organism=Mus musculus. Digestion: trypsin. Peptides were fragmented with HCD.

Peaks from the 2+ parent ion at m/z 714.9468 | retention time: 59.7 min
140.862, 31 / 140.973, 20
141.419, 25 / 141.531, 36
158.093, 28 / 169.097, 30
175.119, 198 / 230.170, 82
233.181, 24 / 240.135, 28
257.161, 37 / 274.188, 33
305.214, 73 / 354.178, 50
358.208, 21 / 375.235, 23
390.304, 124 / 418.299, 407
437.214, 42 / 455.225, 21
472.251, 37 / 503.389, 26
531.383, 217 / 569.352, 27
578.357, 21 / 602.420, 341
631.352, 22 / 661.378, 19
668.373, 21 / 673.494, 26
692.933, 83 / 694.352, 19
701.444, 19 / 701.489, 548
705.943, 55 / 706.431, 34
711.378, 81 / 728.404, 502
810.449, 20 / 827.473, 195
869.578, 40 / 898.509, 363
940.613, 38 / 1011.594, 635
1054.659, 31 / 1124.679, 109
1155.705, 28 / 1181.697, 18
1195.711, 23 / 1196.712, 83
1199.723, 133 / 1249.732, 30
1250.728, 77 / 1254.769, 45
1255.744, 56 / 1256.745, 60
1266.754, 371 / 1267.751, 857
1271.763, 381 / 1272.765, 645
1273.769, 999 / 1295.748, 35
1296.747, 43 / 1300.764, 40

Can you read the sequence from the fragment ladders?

At charge 2+, a precursor m/z of 714.9468 gives a neutral mass of 1427.879 Da.

The y-ion series, read from the C-terminus, with a start of 19.018 (water plus a proton):
y1 175.119: +156.101 = R
y2 274.188: +99.069 = V
y3 375.235: +101.047 = T
y? 631.352: +256.117 = possibly Q + Q
y? 728.404: +97.052 = P
y? 827.473: +99.069 = V
y? 898.509: +71.036 = A
y? 1011.594: +113.085 = L/I
Difference between MH+ and the last y ion: 417.29 = L/I with the terminal +304.21

With a proton (1.007) as the starting point, the b ladder from the N-terminus reads:
b1 418.299: +417.292 = L/I with the terminal +304.21
b2 531.383: +113.084 = L/I
b3 602.420: +71.037 = A
b4 701.489: +99.069 = V
b6 869.578: +168.089 = maybe A + P; order not shown
b7 940.613: +71.035 = A
b8 1054.659: +114.046 = N
b9 1155.705: +101.046 = T
b10 1254.769: +99.064 = V
Whole peptide (MH+, less water) minus the last b ion: 156.11 = R

Joining the ladders at b 869.578 and y 631.352: 71.04 = A

Match = [TMTpro]-LLAVPAANTVR, mass (calc.) = 1427.878 Da. The masses do not tell L from I, so that choice is not read from the ladders.

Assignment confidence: almost certain, 99%
Peak annotations: 175.12 y1 +R, 274.19 y2 +V, 375.24 y3 +T, 631.35 y6 +AAN, 728.40 y7 +P, 827.47 y8 +V, 898.51 y9 +A, 1011.59 y10 +L, 418.30 b1 +[TMTpro]-L, 531.38 b2 +L, 602.42 b3 +A, 701.49 b4 +V, 869.58 b6 +PA, 940.61 b7 +A, 1054.66 b8 +N, 1155.71 b9 +T, 1254.77 b10 +V, 158.09 y1-NH3, 257.16 y2-NH3, 358.21 y3-NH3, 472.25 y4-NH3, 711.38 y7-NH3, 810.45 y8-NH3, 390.30 a1, 503.39 a2, 673.49 a4, 705.94 p-H2O²⁺, 706.43 p-NH3²⁺, 169.10 PA internal, 240.14 PAA internal, 354.18 PAAN internal, 455.23 PAANT internal, 305.21 intact tag